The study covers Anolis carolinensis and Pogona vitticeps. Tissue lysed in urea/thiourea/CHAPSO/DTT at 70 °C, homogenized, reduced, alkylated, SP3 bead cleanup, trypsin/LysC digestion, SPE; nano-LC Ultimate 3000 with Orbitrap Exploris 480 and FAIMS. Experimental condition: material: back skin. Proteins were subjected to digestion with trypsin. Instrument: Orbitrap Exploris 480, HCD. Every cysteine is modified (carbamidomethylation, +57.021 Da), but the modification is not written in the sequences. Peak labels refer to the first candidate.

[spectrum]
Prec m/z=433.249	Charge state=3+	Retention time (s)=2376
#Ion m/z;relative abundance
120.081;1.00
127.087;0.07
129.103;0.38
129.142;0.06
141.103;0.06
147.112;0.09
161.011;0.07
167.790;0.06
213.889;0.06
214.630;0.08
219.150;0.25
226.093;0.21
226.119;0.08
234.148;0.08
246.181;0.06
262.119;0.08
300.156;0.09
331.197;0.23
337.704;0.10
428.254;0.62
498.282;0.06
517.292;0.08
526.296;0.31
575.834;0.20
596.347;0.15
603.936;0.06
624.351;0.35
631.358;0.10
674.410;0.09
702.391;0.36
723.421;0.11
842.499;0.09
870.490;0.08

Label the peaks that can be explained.
147.112 → y1 +K
234.148 → y2 +S
331.197 → y3 +P
428.254 → y4 +P
214.630 → y4++
596.347 → y6 +PA
526.296 → y10++
575.834 → y11++ +V
631.358 → b5
702.391 → b6 +A
870.490 → b8 +PA
129.103 → y1-H2O
517.292 → y10-H2O++
219.150 → a2
120.081 → imm(F)

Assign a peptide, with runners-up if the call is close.
FVLRDAPAPPSK, 0.99

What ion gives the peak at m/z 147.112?
m/z 147.112 is due to y1, that is, the last residue (K), charge 1+.